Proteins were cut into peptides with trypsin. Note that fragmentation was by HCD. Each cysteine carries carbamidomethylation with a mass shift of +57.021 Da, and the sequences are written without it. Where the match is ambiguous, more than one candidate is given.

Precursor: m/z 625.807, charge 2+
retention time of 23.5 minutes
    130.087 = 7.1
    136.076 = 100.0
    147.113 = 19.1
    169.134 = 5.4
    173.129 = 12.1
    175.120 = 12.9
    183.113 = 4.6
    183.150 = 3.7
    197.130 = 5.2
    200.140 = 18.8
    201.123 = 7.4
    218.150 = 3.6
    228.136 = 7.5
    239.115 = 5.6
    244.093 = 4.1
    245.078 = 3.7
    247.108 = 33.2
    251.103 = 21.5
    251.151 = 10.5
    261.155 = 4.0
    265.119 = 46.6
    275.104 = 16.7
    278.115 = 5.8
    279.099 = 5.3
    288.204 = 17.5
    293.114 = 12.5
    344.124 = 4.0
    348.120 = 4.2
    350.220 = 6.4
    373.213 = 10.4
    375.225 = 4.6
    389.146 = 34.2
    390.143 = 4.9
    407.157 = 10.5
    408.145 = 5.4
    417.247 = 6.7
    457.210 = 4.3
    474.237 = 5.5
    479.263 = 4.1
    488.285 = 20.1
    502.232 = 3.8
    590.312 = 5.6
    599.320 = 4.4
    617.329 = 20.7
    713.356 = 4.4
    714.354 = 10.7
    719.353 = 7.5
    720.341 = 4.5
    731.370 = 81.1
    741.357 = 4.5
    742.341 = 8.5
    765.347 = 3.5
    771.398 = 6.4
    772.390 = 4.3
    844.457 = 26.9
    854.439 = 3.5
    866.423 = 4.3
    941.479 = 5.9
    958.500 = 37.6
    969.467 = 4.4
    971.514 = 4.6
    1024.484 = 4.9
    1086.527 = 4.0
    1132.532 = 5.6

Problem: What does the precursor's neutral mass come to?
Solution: 1249.599 Da, calculated as (m/z − 1.00728) × 2.

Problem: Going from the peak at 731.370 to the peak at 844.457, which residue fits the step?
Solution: Gap: 113.087 | Match: leucine or isoleucine (L/I) | Residue mass: 113.084

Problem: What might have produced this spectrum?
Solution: EYNINEAELR (99%)

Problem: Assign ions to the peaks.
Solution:
- y1, 175.12
- y2, 288.20
- y3, 417.25
- y4, 488.29
- y5, 617.33
- y6, 731.37
- y7, 844.46
- y8, 958.50
- b2, 293.11
- b3, 407.16
- y5-H2O, 599.32
- y6-H2O, 713.36
- y8-NH3, 941.48
- b2-H2O, 275.10
- b3-H2O, 389.15
- b4-H2O, 502.23
- a2, 265.12
- int NI-CO, 200.14
- int NI, 228.14
- int NE, 244.09
- int YN, 278.12
- Y immonium, 136.08

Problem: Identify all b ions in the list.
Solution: b2 and b3.